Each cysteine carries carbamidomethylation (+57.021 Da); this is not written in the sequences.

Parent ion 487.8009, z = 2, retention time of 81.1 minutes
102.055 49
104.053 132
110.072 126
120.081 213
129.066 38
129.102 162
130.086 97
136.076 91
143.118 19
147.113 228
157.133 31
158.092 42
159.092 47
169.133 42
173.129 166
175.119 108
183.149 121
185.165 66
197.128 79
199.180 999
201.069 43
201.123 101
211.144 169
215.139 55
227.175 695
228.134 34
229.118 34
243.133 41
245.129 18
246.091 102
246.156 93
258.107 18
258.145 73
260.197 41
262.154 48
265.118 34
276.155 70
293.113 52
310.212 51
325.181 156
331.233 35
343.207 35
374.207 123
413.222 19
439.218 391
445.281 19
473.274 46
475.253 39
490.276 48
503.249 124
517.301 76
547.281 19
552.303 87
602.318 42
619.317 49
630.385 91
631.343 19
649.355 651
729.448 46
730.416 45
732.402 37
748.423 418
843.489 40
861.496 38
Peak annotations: 147.113 = y1; 276.155 = y2; 439.218 = y3; 552.303 = y4; 649.355 = y5; 325.181 = y5++; 748.423 = y6; 227.175 = b2; 129.102 = y1-H2O; 130.086 = y1-NH3; 258.145 = y2-H2O; 631.343 = y5-H2O; 730.416 = y6-H2O; 843.489 = y7-H2O; 199.180 = a2; 169.133 = int(VP-CO); 183.149 = int(PI-CO); 197.128 = int(VP); 211.144 = int(PI); 265.118 = int(YE-CO); 293.113 = int(YE); 310.212 = int(IVP); 374.207 = int(PIY); 473.274 = int(VPIY); 503.249 = int(PIYE); 102.055 = E immonium; 136.076 = Y immonium
Rank 1: LIVPIYEK
How sure: high
PTMs: none | Molecular formula: C48H79N9O12 | Theoretical neutral mass: 973.5848 Da | Precursor error: +2.5 ppm | Explained intensity: 70% | Bonds covered: 6 of 7 | From protein: Dedicator of cytokinesis protein 11 (DOCK11, Q5JSL3) | Residues: 1721-1728 | Protein's organism: Homo sapiens | Precursor neutral mass: 973.587 Da | Residues whose order the peaks leave open: none

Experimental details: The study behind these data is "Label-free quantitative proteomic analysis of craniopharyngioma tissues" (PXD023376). Taxon: Homo sapiens. The sample: material: tumor tissue; clinical group: adamantinomatous craniopharyngioma. The proteins underwent trypsin digestion. Acquisition details: instrument Q Exactive Plus, fragmentation HCD.